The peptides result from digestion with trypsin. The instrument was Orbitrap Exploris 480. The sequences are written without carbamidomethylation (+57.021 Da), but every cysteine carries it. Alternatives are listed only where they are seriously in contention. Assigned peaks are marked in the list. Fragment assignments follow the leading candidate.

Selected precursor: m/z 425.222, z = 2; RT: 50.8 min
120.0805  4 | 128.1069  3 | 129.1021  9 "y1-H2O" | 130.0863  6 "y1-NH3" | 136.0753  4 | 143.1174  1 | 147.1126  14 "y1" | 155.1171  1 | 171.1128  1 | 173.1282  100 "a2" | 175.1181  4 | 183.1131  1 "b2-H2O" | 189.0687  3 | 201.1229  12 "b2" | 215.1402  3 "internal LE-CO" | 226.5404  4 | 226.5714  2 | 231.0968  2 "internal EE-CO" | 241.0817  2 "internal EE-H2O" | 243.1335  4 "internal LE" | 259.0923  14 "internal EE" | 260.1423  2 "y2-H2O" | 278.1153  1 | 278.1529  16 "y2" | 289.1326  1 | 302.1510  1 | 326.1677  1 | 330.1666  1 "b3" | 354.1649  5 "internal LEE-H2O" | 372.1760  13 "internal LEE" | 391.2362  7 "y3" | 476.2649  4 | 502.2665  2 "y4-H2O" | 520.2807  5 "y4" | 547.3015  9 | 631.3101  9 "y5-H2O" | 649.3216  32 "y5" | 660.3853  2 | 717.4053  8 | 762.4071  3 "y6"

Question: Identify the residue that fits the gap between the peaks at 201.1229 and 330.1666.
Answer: Observed difference: 129.0437. Matching residue: glutamate (E). Residue mass: 129.0426.

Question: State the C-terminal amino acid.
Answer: Lysine, written K.

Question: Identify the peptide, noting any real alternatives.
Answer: SLEELMK, 0.99
Apparently also in the isolation window: MGIAAVMR (2+), giving 175.1181 -> y1 | 189.0687 -> b2 | 302.1510 -> b3 | 476.2649 -> y4 | 547.3015 -> y5 | 660.3853 -> y6 | 717.4053 -> y7